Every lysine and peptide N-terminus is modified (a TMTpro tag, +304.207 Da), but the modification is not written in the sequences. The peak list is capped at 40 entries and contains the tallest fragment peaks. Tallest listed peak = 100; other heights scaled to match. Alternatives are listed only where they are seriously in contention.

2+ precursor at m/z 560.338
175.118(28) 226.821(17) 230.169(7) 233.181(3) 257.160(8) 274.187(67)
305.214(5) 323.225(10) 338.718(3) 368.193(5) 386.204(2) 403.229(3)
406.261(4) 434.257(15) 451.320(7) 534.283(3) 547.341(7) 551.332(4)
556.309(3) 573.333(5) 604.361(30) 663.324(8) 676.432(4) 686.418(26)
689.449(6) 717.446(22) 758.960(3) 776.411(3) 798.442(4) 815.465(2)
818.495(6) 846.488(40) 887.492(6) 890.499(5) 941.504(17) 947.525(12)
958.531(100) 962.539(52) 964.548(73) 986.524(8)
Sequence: ELGIEVR
Estimated confidence: confident
Modifications: only the fixed ones
Molecular formula: C43[13C]7H87N11[15N]2O15
Bonds covered: 6 of 6
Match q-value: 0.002
Fragment matches:
175.118: y1+
274.187: y2+
403.229: y3+
573.333: y5+
686.418: y6+
434.257: b1+
547.341: b2+
604.361: b3+
717.446: b4+
846.488: b5+
257.160: y2-NH3+
386.204: y3-NH3+
556.309: y5-NH3+
406.261: a1+
689.449: a4+
818.495: a5+
551.332: precursor-H2O++
305.214: cleaved tag

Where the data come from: Digestion protease: trypsin. MS used: Orbitrap Fusion Lumos.